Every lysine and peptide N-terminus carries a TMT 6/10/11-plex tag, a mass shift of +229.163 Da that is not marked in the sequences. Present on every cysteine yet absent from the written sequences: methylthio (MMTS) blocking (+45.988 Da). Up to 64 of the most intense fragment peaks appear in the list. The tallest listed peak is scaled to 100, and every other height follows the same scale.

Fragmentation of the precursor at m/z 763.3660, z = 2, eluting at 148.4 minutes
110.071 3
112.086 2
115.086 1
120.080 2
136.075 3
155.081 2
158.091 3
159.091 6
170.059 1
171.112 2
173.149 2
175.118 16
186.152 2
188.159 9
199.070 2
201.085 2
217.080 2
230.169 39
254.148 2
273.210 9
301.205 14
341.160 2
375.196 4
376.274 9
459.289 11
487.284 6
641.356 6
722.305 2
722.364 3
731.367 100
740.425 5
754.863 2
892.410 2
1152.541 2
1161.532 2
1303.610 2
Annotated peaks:
175.118: y1
375.196: y3
722.305: y6
892.410: y8
301.205: b1
487.284: b2
158.091: y1-NH3
1161.532: y10-CH4SO
641.356: b4-CH4SO
740.425: b5-CH4SO
273.210: a1
459.289: a2
731.367: precursor-CH4SO++
112.086: imm(R-NH3)
159.091: imm(W)
230.169: tag ion
Candidate peptides:
1. AWM(+15.99)AVMSEAER 0.99
Calculated monoisotopic mass: 1524.7268 Da | Precursor mass error: -6.1 ppm | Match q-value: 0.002 | Protein: Protein kinase C and casein kinase substrate in neurons 2 protein (Pacsin2, Q9QY17) | Location: 82-92 | Protein's organism: Rattus norvegicus | Neutral mass: 1524.717 Da | Residues the ladder does not order: A4-V5, M6-E8, A9-E10

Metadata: Species listed for the study: Mus musculus and Rattus norvegicus. Proteins digested with trypsin, TMT 10-plex labelled, pooled, high-pH RP fractionated; biotinylated (formerly S-nitrosated) peptides enriched by avidin affinity; nano-LC C18 on Orbitrap, data-dependent CID MS/MS. Proteolysis: trypsin. Instrument = Q Exactive HF.